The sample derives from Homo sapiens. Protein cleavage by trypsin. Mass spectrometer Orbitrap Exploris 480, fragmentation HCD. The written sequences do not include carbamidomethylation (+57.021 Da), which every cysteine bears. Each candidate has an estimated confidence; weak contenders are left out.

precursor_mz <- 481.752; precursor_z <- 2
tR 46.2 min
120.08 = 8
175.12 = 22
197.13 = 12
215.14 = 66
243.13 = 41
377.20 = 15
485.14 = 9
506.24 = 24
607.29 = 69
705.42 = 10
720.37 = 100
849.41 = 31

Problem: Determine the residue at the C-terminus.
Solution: Arginine (R).

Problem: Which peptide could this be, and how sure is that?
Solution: LELTEMAR - firm

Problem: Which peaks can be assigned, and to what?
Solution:
- 175.12: y1
- 215.14: a2
- 243.13: b2
- 377.20: y3
- 506.24: y4
- 607.29: y5
- 720.37: y6
- 849.41: y7

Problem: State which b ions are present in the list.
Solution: b2.

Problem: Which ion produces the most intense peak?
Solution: The peak at m/z 720.37 is y6: the last 6 residues (LTEMAR), charge 1+.

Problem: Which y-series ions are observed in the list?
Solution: y1, y3, y4, y5, y6 and y7.